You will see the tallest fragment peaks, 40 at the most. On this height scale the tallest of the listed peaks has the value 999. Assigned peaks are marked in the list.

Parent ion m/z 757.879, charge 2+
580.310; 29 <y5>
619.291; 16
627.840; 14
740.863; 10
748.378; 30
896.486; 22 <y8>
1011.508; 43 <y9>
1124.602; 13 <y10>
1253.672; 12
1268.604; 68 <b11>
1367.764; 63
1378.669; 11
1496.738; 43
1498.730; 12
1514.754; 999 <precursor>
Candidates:
  FNELDTSKPVHVE (0.90)
Explained intensity: 85%; Backbone bonds with an ion: 5 of 12; Residues whose order the peaks leave open: F1-E3, T6-K8, P9-H11, V12-E13

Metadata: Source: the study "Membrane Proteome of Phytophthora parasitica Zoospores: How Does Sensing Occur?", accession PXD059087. Organism: Phytophthora nicotianae. Sample conditions: material: zoospore flagella membrane fraction; time: zoospore stage; medium: V8 liquid medium, then 2% water agar for 7 days, zoospores released in water; extract: membrane-enriched (Mem-PER), SDS-PAGE gel band in-gel tryptic digest. Enzyme: trypsin. The mass spectrometer used for acquisition was timsTOF Pro.